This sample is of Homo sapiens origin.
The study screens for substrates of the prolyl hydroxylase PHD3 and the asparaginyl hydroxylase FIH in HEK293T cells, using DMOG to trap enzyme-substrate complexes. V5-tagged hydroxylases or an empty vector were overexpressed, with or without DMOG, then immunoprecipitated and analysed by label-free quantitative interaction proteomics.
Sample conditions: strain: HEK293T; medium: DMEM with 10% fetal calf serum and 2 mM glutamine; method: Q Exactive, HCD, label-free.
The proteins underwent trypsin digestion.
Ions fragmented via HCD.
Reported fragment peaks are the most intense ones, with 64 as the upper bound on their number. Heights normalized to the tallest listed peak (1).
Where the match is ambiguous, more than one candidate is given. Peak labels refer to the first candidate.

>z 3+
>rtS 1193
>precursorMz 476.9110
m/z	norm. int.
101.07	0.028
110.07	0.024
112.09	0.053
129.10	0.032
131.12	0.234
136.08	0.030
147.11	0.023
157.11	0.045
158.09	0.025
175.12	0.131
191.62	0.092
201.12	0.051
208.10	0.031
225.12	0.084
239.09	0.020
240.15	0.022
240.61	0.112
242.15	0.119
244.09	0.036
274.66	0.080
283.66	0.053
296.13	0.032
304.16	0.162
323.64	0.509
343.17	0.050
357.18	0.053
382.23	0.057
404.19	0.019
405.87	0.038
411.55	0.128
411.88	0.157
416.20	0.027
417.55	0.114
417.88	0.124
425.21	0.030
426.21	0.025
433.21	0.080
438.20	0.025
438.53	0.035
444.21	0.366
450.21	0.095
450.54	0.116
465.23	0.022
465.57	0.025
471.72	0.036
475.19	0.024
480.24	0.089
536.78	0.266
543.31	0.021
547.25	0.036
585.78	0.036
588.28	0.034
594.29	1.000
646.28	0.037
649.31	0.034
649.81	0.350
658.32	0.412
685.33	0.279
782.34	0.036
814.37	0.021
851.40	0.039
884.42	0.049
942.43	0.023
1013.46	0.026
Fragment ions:
ion	m/z
y1 +R	175.12
y2 +E	304.16
y5 +GGE	547.25
y7^2 +QR	416.20
y8^2 +Q	480.24
y9^2 +I	536.78
y10^2 +D	594.29
y11^2 +Q	658.32
b2 +LQ	242.15
b3 +D	357.18
y1-H2O	157.11
y1-NH3	158.09
y8-NH3	942.43
y8-NH3^2	471.72
y10-NH3^2	585.78
y11-H2O^2	649.31
y11-NH3^2	649.81
b2-NH3	225.12
internal QD	244.09
immonium Q	101.07
immonium R-NH3	112.09
Ranked matches:
#1 LQDIQQRGGEER: high
Modifications: none | Calculated monoisotopic mass: 1427.7117 Da | Matched intensity: 47% | Backbone bonds with an ion: 8 of 11 | Neutral mass: 1427.711 Da | Residues whose order the peaks leave open: Q6-R7, G8-E10